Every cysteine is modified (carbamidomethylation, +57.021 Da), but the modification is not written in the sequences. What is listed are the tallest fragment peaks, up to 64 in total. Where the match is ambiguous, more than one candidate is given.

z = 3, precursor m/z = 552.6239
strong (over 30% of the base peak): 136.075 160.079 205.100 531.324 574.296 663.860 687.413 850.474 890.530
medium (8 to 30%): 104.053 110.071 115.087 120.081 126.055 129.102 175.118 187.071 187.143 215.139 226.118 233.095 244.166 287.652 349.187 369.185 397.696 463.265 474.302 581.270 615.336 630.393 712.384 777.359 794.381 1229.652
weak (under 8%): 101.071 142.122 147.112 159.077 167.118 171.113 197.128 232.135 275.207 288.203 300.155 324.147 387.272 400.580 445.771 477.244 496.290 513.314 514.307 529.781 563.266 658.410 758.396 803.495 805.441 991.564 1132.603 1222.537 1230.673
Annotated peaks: 101.071 (Imm-Q), 104.053 (Imm-M), 136.075 (Imm-Y), 175.118 (y1), 205.100 (a2), 226.118 (int. PQ), 233.095 (b2), 288.203 (y2), 349.187 (int. PPPG), 387.272 (y3), 474.302 (y4), 477.244 (int. PPGPQ), 513.314 (y5-18), 529.781 (y10-17^2+), 531.324 (y5), 563.266 (b6-18), 574.296 (int. PPPGPQ), 581.270 (b6), 615.336 (y12^2+), 630.393 (y6), 663.860 (y13^2+), 687.413 (y7), 712.384 (y14^2+), 850.474 (y8), 1132.603 (y11), 1229.652 (y12), 1230.673 (y12 13C)
Proposed sequence: MTPPPGPQYGVGSVLR
Conf.: high
Modified residues: none; Calculated monoisotopic mass: 1654.8501 Da; Precursor error: -0.1 ppm; Precursor neutral mass: 1654.850 Da; Stretches of unproven order: M1-T2, P7-Q8

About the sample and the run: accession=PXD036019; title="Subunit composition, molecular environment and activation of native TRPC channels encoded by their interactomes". The study covers Mus musculus and Rattus norvegicus. Conditions of this sample: material: brain plasma membrane-enriched fraction; genotype: TRPC1 knockout; treatment: affinity purification with anti-TRPC1 antibodies (1A+1B); extract: solubilised in ComplexioLyte CL-91. For digestion, trypsin was used.